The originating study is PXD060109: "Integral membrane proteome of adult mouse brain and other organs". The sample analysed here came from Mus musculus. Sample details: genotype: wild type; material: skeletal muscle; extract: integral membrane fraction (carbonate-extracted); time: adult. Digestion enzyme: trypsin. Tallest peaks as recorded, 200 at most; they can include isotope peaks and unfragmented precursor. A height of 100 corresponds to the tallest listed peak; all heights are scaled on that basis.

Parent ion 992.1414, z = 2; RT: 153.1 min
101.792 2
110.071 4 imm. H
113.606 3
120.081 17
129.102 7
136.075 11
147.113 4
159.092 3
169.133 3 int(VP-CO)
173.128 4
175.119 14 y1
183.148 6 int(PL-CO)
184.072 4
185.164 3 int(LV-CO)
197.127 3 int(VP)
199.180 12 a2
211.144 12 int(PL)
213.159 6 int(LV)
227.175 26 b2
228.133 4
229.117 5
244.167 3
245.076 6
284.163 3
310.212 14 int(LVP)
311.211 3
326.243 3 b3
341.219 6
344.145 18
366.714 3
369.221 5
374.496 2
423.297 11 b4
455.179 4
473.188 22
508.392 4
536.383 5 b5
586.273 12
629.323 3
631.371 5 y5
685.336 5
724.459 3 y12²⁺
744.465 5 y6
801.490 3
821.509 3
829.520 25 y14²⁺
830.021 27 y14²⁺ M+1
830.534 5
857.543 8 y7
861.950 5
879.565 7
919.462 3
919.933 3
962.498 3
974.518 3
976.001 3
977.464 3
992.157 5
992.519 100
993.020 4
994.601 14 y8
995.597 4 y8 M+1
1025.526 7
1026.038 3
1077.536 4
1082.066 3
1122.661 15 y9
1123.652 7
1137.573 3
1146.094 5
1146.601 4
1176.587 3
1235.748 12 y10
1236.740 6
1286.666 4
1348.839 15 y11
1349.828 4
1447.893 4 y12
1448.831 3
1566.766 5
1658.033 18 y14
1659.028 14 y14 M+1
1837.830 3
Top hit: LLVPLVLLQHLLLELTR
How sure: confident
Molecular formula: C95H167N23O22 | Calculated mass: 1982.2656 Da | Error: +1.3 ppm | Explained intensity: 43% | Backbone bonds with an ion: 12 of 16 | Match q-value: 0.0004 | Taxon: Mus musculus